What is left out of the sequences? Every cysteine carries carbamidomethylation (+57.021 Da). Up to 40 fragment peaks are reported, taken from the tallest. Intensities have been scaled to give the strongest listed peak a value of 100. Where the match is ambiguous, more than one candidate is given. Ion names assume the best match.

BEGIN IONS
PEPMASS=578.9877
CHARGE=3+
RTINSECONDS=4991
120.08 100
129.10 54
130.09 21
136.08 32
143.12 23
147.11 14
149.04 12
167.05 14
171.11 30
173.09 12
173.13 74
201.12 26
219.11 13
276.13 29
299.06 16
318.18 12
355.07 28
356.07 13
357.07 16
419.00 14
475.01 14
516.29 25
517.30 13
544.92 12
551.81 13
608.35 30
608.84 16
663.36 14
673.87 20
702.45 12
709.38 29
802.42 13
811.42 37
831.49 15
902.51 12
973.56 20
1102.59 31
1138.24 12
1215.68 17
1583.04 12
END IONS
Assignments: y1 at 147.11, y6 at 702.45, y7 at 831.49, y8 at 902.51, y9 at 973.56, y10 at 1102.59, y10(2+) at 551.81, y11 at 1215.68, y11(2+) at 608.35, y12(2+) at 673.87, y13(2+) at 709.38, y15(2+) at 811.42, b2 at 171.11, b3 at 318.18, y1-H2O at 129.10, y1-NH3 at 130.09, y15-H2O(2+) at 802.42, a2 at 143.12, int. FA at 219.11, int. GFA at 276.13, imm. F at 120.08
Best candidate: IGFAMIEAAEKEGKLK (confidence 0.99)
Elemental formula: C78H131N19O23S
From protein: Cysteine synthase (BATR1942_18975, A0ABN3ZKM5)
Location: 48-63
Protein's organism: Bacillus atrophaeus
Residues the ladder does not order: K11-L15

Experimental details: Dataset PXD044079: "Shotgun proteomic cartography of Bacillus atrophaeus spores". Species sampled: Bacillus atrophaeus ATCC 9372. The sample: strain: ATCC 9372; material: spores; extract: SDS-PAGE single band, trypsin digest. Peptides were generated by digestion with trypsin. Spectra were acquired on Q Exactive HF.